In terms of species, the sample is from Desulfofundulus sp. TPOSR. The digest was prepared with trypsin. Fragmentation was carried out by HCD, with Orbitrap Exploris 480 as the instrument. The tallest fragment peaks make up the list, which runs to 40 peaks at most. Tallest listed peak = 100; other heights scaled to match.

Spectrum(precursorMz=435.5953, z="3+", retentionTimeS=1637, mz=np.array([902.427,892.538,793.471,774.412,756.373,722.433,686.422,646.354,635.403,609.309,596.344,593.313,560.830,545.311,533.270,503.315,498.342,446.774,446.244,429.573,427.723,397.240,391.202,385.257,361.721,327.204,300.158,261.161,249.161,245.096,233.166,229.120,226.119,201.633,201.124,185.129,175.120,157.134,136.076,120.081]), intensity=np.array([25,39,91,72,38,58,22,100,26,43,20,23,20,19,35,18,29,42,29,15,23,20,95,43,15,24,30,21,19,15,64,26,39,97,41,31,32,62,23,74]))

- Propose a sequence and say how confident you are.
    LADIVASHLPLR	99%

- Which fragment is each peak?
  * 157.134 = a2+
* 175.120 = y1+
* 185.129 = b2+
* 300.158 = b3+
* 361.721 = y6++
* 385.257 = y3+
* 397.240 = y7++
* 446.774 = y8++
* 498.342 = y4+
* 503.315 = y9++
* 560.830 = y10++
* 596.344 = y11++
* 635.403 = y5+
* 722.433 = y6+
* 793.471 = y7+
* 892.538 = y8+

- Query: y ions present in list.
  y1, y3, y4, y5, y6, y7, y8, y9, y10 and y11.